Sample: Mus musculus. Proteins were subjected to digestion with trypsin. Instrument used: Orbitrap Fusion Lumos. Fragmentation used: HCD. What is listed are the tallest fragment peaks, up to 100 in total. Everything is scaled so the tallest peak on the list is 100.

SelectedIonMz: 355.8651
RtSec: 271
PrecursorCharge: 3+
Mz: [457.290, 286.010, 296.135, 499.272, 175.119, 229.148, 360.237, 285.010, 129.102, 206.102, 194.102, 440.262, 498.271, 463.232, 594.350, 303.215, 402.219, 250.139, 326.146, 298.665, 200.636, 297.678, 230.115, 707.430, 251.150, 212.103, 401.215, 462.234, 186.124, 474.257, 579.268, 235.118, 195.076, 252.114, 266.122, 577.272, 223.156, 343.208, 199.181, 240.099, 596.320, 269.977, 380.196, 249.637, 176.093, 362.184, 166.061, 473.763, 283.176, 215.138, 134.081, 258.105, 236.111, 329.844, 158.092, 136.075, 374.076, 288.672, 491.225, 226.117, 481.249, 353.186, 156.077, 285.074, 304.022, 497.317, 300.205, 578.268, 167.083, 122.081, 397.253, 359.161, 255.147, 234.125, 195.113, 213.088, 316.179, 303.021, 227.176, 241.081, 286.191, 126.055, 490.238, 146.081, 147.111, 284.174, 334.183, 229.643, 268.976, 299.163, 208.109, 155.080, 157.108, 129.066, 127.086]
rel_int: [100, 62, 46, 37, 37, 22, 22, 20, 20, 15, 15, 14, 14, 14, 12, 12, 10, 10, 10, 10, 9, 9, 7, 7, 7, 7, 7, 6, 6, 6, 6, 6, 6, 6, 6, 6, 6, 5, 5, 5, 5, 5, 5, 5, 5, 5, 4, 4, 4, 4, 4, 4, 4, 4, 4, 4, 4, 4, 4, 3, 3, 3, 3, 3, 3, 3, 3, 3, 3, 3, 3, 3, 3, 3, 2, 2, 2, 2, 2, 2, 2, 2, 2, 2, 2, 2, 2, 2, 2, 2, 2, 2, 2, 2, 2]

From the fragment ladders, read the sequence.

The precursor, m/z 355.8651 with charge state 3+, has neutral mass 1064.573 Da.

Beginning at water plus a proton (19.018), read the y ions from the C-terminus:
y1 175.119: +156.101 = R
y2 303.215: +128.096 = K
y3 360.237: +57.022 = G
y4 457.290: +97.053 = P
y5 594.350: +137.060 = H
y6 707.430: +113.080 = L/I
Difference between MH+ and the last y ion: 358.15 = residues not identified by this step

b series from the N-terminal end, starting value H+ (1.007):
b2 230.115: +229.108 = a gap, perhaps Q + T
b3 359.161: +129.046 = E

So far the sequence reads <gap 229.108>ELHPGKR, with masses in place of the unread parts. Read L as L or I.

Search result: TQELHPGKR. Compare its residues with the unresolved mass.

TQ accounts for the 229.108 gap (calc. 229.106).
Its calculated mass is 1064.573 Da, and the precursor gives 1064.573.

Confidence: almost certain
Fragment ions: y1-H2O = 157.11 | y1-NH3 = 158.09 | y1 = 175.12 | b2-H2O = 212.10 | b2-NH3 = 213.09 | y4++ = 229.15 | b2 = 230.12 | internal PGK = 283.18 | y2-NH3 = 286.19 | y5++ = 297.68 | y2 = 303.22 | y3-NH3 = 343.21 | b3 = 359.16 | y3 = 360.24 | internal ELH-H2O = 362.18 | internal ELH = 380.20 | y4-NH3 = 440.26 | y4 = 457.29 | y8-H2O++ = 473.76 | y8-NH3++ = 474.26 | y5 = 594.35 | y6 = 707.43